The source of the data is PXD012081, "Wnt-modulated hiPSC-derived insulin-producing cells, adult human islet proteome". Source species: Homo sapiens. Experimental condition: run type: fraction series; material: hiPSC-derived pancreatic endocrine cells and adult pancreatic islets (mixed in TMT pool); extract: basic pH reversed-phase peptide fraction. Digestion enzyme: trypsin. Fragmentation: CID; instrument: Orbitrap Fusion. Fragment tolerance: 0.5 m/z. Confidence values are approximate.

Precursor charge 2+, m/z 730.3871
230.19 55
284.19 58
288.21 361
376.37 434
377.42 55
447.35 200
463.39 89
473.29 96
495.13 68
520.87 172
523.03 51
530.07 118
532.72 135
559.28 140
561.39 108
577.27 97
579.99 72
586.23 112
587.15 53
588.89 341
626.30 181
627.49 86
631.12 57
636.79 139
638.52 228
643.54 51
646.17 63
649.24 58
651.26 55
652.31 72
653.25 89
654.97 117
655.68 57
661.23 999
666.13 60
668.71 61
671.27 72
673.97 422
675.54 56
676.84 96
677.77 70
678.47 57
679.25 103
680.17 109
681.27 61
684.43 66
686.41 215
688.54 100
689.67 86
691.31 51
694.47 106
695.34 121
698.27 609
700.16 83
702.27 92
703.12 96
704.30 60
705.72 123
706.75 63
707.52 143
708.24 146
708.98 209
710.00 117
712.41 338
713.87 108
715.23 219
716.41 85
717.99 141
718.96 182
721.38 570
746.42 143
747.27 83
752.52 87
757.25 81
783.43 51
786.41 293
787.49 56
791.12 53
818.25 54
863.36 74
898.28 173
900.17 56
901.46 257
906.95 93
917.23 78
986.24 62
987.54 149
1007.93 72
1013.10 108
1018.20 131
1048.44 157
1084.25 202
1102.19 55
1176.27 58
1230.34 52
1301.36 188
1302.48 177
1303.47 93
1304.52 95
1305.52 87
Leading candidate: [+42.0106]-AAVQM[+15.9949]DPELAK[+229.1629] 99%
Precursor error: +0.4 ppm; Intensity explained: 26%; Backbone bonds with an ion: 8 of 10; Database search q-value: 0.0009; From protein: Protein AAR2 homolog (AAR2, Q9Y312); Location: 2-12; Organism: Homo sapiens
Annotation: 376.37 (y1), 447.35 (y2), 786.41 (y5), 901.46 (y6), 1048.44 (y7), 588.89 (y8^2), 638.52 (y9^2), 284.19 (b3), 559.28 (b5), 900.17 (b8), 1084.25 (b10), 671.27 (y4-18), 646.17 (a6), 673.97 (y10^2 or b6), 721.38 (p-18^2), 377.42 (y1 isotope), 787.49 (y5 isotope)